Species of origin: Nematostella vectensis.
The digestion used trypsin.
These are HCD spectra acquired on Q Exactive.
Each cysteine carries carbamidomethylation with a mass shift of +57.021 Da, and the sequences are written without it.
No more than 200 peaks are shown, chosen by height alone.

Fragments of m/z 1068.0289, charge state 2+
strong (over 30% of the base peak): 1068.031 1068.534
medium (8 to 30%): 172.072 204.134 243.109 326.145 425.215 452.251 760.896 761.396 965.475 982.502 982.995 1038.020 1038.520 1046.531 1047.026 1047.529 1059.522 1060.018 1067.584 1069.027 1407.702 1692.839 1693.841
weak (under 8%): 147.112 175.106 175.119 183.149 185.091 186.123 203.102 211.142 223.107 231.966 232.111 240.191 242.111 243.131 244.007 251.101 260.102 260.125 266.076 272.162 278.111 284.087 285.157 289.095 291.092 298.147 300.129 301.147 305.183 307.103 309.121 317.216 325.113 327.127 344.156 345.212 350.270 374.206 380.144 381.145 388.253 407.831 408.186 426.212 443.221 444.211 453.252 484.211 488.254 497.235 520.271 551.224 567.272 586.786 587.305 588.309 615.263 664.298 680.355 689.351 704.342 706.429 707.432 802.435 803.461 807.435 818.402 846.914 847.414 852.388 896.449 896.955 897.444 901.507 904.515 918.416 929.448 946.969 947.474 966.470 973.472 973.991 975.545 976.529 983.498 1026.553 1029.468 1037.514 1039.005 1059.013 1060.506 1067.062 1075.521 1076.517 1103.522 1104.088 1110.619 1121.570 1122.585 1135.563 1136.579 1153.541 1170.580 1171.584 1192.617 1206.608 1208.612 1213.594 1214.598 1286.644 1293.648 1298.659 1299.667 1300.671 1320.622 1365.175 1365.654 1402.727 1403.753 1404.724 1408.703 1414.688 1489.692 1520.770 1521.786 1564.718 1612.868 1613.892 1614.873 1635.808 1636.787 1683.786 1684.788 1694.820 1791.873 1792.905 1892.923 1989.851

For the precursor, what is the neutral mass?
The value is 2134.043 Da, the product of (m/z − 1.00728) and 2.

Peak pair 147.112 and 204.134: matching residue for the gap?
A gap of 57.022 fits glycine (G), residue mass 57.021.

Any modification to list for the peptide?
Yes. On the peptide: carbamylation on the N-terminus.

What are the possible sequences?
[+43.0058]-QATVGDINTARPGMLDFTGK
Conf.: fairly high, 90%
Competing matches: none in contention

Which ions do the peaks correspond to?
1068.53 [prec++ 13C], 1068.03 [prec++], 1060.02 [prec-NH3++ 13C], 1059.52 [prec-NH3++], 1069.03 [prec++ 13C2], 326.15 [b3-H2O], 1692.84 [y16], 452.25 [y4], 425.22 [b4-H2O], 965.48 [y9], 1693.84 [y16 13C], 760.90 [y14++], 982.50 [y19++], 204.13 [y2], 983.00 [y19++ 13C], 243.11 [b2], 761.40 [y14++ 13C], 172.07 [b1], 1407.70 [y13], 344.16 [b3], 1520.77 [y14], 947.47 [y9-H2O], 305.18 [y3], 1170.58 [b11], 846.91 [y16++], 1791.87 [y17], 946.97 [y18++], 847.41 [y16++ 13C], 567.27 [y5], 1683.79 [b16], 1059.01 [prec-H2O++], 1121.57 [y10], 1684.79 [b16 13C], 1408.70 [y13 13C], 896.45 [y17++], 896.96 [y17++ 13C], 1521.79 [y14 13C], 1293.65 [y12], 147.11 [y1], 973.99 [y19-NH3++], 1192.62 [y11], 1171.58 [b11 13C], 1635.81 [y15], 453.25 [y4 13C], 966.47 [y9 13C], 704.34 [y13++], 973.47 [y19-H2O++], 615.26 [b6], 327.13 [b3-NH3], 680.36 [y6], 186.12 [y2-H2O], 1892.92 [y18], 983.50 [y19++ 13C2], 1153.54 [b11-NH3], 443.22 [b4], 818.40 [y15++]

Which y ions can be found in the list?
y1, y2, y3, y4, y5, y6, y9, y10, y11, y12, y13, y14, y15, y16, y17, y18 and y19.

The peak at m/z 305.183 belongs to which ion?
m/z 305.183 is labelled y3, which refers to the last 3 residues (TGK), charge 1+.

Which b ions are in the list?
b1, b2, b3, b4, b6, b11 and b16.